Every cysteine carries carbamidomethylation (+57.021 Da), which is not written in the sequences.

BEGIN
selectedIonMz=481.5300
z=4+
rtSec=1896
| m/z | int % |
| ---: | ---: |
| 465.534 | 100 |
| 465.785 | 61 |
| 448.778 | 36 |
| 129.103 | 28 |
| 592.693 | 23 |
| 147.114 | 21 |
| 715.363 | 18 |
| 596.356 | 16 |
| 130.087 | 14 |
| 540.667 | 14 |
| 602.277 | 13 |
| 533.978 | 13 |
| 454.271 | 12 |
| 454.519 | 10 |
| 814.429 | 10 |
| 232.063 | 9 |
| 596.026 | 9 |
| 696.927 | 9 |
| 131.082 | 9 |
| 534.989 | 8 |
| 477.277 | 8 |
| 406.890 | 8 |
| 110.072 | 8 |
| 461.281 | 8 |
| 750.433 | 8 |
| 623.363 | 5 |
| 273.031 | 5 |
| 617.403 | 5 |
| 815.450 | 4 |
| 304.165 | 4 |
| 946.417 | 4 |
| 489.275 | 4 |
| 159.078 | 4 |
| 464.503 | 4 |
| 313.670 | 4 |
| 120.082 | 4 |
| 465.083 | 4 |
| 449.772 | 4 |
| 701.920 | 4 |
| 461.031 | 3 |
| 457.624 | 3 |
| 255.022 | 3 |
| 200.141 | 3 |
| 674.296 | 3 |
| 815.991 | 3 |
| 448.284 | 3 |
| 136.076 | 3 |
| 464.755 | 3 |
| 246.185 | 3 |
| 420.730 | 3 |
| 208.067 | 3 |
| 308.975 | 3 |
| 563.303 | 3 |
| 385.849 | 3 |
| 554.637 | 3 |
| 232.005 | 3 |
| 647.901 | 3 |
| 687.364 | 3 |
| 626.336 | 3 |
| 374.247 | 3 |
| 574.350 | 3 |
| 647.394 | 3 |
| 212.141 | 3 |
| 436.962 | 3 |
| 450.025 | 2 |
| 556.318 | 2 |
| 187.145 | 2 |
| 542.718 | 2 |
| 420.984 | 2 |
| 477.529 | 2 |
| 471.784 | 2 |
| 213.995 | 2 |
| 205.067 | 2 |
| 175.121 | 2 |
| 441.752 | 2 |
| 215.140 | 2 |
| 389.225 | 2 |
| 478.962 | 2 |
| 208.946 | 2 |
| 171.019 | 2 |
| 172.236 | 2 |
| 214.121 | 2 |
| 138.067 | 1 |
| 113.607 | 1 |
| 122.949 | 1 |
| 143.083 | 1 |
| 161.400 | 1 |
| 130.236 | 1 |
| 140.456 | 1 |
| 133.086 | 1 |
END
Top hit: M(ox)GVNIVKRKLAAHDNLK (confidence 90%)
Elemental formula: C83H147N27O23S
Error: +1.3 ppm
Intensity explained: 48%
Protein: Fatty acid-binding protein, intestinal (FABP2, P12104)
Order not fixed by the main ion series: N4-I5, R8-A12, N15-L16
Explained peaks: {"465.534": "prec-CH4SO^4", "465.785": "prec-CH4SO^4+i", "129.103": "y1-H2O", "592.693": "y16^3", "147.114": "y1", "130.087": "y1-NH3", "540.667": "y14^3", "696.927": "y12^2", "477.277": "prec-NH3^4", "110.072": "imm H", "489.275": "y4", "313.670": "y5^2", "647.901": "y11^2+i", "626.336": "y5", "374.247": "y3", "574.350": "y10-H2O^2", "647.394": "y11^2", "477.529": "prec-NH3^4+i", "205.067": "b2", "389.225": "y10^3", "478.962": "b13^3"}

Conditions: Material from Homo sapiens was analysed. Proteolysis: trypsin. The spectra were recorded with HCD fragmentation.